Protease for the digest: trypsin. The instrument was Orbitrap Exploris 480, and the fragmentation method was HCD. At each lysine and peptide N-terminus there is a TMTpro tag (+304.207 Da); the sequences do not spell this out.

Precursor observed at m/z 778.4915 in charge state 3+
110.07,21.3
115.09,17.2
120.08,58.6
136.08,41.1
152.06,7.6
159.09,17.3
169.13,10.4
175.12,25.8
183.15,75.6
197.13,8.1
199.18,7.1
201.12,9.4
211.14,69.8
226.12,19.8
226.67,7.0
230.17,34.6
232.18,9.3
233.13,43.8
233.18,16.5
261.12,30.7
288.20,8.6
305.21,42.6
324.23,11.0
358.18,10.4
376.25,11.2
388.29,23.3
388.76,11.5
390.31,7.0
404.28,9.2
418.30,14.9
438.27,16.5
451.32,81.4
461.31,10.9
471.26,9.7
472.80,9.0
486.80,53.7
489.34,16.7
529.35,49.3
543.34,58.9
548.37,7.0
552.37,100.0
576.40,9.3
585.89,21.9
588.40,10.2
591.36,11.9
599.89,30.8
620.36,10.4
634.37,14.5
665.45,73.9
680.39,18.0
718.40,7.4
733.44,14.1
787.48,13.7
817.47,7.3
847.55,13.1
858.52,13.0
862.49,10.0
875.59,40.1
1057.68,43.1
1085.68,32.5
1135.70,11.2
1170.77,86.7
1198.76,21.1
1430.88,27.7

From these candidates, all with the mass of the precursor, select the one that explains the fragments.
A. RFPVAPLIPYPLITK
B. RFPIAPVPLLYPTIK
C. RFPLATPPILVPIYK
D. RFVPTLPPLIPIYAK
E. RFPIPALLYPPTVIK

Answer: A

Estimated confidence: 0.99
Peak identities:
| m/z | ion |
|---|---|
| 120.08 | F immonium |
| 136.08 | Y immonium |
| 169.13 | int. PV-CO |
| 183.15 | int. PL-CO |
| 197.13 | int. PV |
| 211.14 | int. PL |
| 233.13 | int. PY-CO |
| 261.12 | int. PY |
| 305.21 | cleaved tag |
| 324.23 | int. PLI |
| 358.18 | int. PYP |
| 438.27 | b5 2+ |
| 451.32 | y1 |
| 461.31 | b1 |
| 471.26 | int. IPYP |
| 486.80 | b6 2+ |
| 543.34 | b7 2+ |
| 552.37 | y2 |
| 591.36 | b2-NH3 |
| 599.89 | b8 2+ |
| 665.45 | y3 |
| 787.48 | b4-NH3 |
| 858.52 | b5-NH3 |
| 875.59 | y5 |
| 1057.68 | a7 |
| 1085.68 | b7 |
| 1135.70 | y7 |
| 1170.77 | a8 |
| 1198.76 | b8 |